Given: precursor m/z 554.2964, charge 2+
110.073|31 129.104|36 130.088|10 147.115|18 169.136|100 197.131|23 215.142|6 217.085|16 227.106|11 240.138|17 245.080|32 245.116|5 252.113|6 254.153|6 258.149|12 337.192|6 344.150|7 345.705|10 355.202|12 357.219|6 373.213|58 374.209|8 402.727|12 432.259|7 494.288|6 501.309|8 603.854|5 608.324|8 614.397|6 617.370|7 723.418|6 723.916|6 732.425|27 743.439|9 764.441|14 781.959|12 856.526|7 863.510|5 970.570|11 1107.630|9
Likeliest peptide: DEVFKDINK
Conf.: 99%
Modifications: none; Calculated mass: 1106.5608 Da; Mass error: +15.7 ppm; Backbone bonds with an ion: 4 of 8; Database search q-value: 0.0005; From protein: Adenylate kinase (adk, A0A1D2KD15); Residues: 202-210; Protein's organism: Brochothrix thermosphacta; Stretches of unproven order: D1-E2, K5-N8
Assignments:
110.073|31[?] 129.104|36[y1-18] 130.088|10[y1-17] 147.115|18[y1] 169.136|100[?] 197.131|23[?] 215.142|6[?] 217.085|16[a2] 227.106|11[?] 240.138|17[?] 245.080|32[b2] 245.116|5[?] 252.113|6[?] 254.153|6[?] 258.149|12[?] 337.192|6[?] 344.150|7[b3] 345.705|10[?] 355.202|12[?] 357.219|6[y3-17] 373.213|58[?] 374.209|8[y6-17(2+)] 402.727|12[?] 432.259|7[y7(2+)] 494.288|6[?] 501.309|8[?] 603.854|5[?] 608.324|8[?] 614.397|6[?] 617.370|7[y5] 723.418|6[?] 723.916|6[?] 732.425|27[?] 743.439|9[?] 764.441|14[y6] 781.959|12[?] 856.526|7[?] 863.510|5[y7] 970.570|11[?] 1107.630|9[?]

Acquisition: Sample details: material: bacterial cells; medium: meat simulation medium; time: exponential growth phase. Digestion of the proteins employed trypsin. Instrument: Q Exactive HF-X, HCD.